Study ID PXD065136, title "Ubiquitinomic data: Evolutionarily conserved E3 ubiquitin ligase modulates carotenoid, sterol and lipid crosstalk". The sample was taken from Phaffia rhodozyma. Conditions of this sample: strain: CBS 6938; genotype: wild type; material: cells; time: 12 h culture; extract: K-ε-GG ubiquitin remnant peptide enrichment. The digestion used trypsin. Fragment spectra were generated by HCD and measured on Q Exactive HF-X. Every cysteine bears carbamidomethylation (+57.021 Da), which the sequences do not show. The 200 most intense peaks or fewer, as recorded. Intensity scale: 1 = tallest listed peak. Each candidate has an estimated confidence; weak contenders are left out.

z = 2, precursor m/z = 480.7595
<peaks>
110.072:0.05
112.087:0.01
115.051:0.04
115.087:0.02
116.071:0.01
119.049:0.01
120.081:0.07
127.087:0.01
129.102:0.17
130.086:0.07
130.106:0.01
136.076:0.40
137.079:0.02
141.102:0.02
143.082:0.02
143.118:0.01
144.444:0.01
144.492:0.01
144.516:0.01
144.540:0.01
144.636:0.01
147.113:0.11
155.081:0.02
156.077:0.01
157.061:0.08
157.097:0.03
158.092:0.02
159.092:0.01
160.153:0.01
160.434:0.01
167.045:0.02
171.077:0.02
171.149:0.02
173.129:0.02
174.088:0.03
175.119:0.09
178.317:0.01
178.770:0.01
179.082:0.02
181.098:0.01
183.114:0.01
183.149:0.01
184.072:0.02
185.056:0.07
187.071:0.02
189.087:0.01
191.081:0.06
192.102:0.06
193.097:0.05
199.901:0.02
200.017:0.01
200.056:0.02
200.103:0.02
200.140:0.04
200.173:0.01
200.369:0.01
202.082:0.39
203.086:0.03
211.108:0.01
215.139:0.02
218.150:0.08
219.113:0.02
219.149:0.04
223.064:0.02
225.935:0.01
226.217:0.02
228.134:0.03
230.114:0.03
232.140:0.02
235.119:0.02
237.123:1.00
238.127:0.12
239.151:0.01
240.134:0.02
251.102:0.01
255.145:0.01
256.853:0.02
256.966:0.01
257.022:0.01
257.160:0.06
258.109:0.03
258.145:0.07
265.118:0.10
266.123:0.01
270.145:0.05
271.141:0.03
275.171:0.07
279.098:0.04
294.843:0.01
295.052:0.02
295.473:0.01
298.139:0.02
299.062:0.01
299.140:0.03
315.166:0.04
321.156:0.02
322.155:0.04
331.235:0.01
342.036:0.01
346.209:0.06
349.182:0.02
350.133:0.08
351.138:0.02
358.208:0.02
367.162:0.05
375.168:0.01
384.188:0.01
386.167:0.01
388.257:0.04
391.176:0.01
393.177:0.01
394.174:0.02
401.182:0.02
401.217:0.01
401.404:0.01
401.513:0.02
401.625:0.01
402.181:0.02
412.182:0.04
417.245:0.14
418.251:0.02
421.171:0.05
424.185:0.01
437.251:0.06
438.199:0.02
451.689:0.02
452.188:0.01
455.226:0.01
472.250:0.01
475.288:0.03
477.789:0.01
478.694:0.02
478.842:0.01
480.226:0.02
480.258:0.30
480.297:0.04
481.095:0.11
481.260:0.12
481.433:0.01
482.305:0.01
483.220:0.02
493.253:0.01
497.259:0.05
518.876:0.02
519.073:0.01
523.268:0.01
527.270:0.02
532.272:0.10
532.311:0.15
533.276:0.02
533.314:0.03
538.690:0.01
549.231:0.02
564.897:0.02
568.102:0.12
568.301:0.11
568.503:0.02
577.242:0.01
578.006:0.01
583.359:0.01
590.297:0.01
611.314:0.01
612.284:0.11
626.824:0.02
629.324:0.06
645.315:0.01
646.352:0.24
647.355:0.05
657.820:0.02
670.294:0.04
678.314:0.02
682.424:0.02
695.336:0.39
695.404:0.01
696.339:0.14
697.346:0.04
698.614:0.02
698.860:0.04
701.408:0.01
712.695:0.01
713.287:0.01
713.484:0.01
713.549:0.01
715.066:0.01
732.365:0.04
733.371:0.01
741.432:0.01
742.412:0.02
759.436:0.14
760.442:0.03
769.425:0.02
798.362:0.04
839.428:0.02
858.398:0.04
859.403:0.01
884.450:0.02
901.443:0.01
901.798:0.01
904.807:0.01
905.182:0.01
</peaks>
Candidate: SNLNGSGLAK
Certainty: high
Modified residues: none
Monoisotopic mass: 959.5036 Da
Intensity explained: 23%
Backbone bonds with an ion: 8 of 9
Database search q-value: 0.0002
Taxon: Phaffia rhodozyma
Order not shown by the fragments: S1-N2
Fragment assignments:
147.113 → y1 +K
218.150 → y2 +A
331.235 → y3 +L
388.257 → y4 +G
475.288 → y5 +S
532.311 → y6 +G
646.352 → y7 +N
759.436 → y8 +L
202.082 → b2 +SN
315.166 → b3 +L
129.102 → y1-H2O
130.086 → y1-NH3
200.140 → y2-H2O
258.145 → y6-NH3++
629.324 → y7-NH3
741.432 → y8-H2O
742.412 → y8-NH3
184.072 → b2-H2O
185.056 → b2-NH3
298.139 → b3-NH3
412.182 → b4-NH3
174.088 → a2
472.250 → precursor-NH3++
130.106 → y1-H2O isotope
203.086 → b2 isotope
533.314 → y6 isotope
647.355 → y7 isotope
760.442 → y8 isotope